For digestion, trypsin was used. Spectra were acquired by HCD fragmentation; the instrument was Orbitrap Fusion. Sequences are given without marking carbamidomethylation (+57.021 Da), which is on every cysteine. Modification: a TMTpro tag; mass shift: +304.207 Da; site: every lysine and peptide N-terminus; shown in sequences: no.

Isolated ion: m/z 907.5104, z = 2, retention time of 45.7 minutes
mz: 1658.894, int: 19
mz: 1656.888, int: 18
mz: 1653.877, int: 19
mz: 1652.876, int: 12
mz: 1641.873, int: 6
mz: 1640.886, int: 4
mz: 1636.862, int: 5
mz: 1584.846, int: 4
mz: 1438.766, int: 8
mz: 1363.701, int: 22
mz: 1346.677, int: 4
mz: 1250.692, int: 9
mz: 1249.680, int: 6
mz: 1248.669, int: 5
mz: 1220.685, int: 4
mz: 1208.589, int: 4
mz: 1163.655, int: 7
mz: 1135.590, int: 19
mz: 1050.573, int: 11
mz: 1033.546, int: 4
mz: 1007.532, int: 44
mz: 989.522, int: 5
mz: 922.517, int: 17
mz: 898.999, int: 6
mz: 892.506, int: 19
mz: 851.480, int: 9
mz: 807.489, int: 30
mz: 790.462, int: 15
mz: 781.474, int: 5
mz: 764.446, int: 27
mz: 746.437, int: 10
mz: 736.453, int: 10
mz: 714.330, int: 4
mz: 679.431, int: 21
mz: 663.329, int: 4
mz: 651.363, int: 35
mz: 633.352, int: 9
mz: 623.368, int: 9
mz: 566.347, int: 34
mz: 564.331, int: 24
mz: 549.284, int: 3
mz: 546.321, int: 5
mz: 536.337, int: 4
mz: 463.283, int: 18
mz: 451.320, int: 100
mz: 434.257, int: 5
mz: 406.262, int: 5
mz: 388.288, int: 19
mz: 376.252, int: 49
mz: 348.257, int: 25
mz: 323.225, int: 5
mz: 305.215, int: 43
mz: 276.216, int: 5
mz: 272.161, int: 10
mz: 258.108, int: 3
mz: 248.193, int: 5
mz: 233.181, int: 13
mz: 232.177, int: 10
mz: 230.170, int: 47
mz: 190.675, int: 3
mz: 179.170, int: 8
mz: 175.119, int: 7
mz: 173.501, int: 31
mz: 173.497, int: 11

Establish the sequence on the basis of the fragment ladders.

The 2+ precursor at m/z 907.5104 corresponds to a neutral mass of 1813.006 Da.

Here is the y series, read from the C-terminus and starting from water plus a proton (19.018):
y1 451.320: +432.302 = K(+304.21)
y2 566.347: +115.027 = D
y3 679.431: +113.084 = L/I
y4 807.489: +128.058 = Q
y5 922.517: +115.028 = D
y6 1050.573: +128.056 = Q
y7 1163.655: +113.082 = L/I
y8 1250.692: +87.037 = S
y10 1438.766: +188.074 = a gap that may be G + M, or S + T (this step gives no order)
Gap between the last y ion and the whole peptide (MH+): 375.25 = A with the terminal +304.21

b fragments, read from the N-terminus, starting with one proton (1.007):
b1 376.252: +375.245 = A with the terminal +304.21
b2 463.283: +87.031 = S
b3 564.331: +101.048 = T
b4 651.363: +87.032 = S
b5 764.446: +113.083 = L/I
b6 892.506: +128.060 = Q
b7 1007.532: +115.026 = D
b8 1135.590: +128.058 = Q
b9 1248.669: +113.079 = L/I
b10 1363.701: +115.032 = D
Step from the final b ion to the whole peptide (MH+ - H2O): 432.30 = K(+304.21)

With a calculated mass of 1813.008 Da, ASTSLQDQLDK is the matched peptide. These steps cannot tell L from I.

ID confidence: 0.99
Identified fragments:
| m/z | ion |
|---|---|
| 451.32 | y1 +K |
| 566.35 | y2 +D |
| 679.43 | y3 +L |
| 807.49 | y4 +Q |
| 922.52 | y5 +D |
| 1050.57 | y6 +Q |
| 1163.66 | y7 +L |
| 1250.69 | y8 +S |
| 1438.77 | y10 +ST |
| 376.25 | b1 +A |
| 463.28 | b2 +S |
| 564.33 | b3 +T |
| 651.36 | b4 +S |
| 764.45 | b5 +L |
| 892.51 | b6 +Q |
| 1007.53 | b7 +D |
| 1135.59 | b8 +Q |
| 1248.67 | b9 +L |
| 1363.70 | b10 +D |
| 790.46 | y4-NH3 |
| 1033.55 | y6-NH3 |
| 546.32 | b3-H2O |
| 633.35 | b4-H2O |
| 746.44 | b5-H2O |
| 989.52 | b7-H2O |
| 1346.68 | b10-NH3 |
| 348.26 | a1 |
| 536.34 | a3 |
| 623.37 | a4 |
| 736.45 | a5 |
| 1220.69 | a9 |
| 899.00 | precursor-NH3++ |
| 305.22 | tag ion |
| 1249.68 | b9 13C |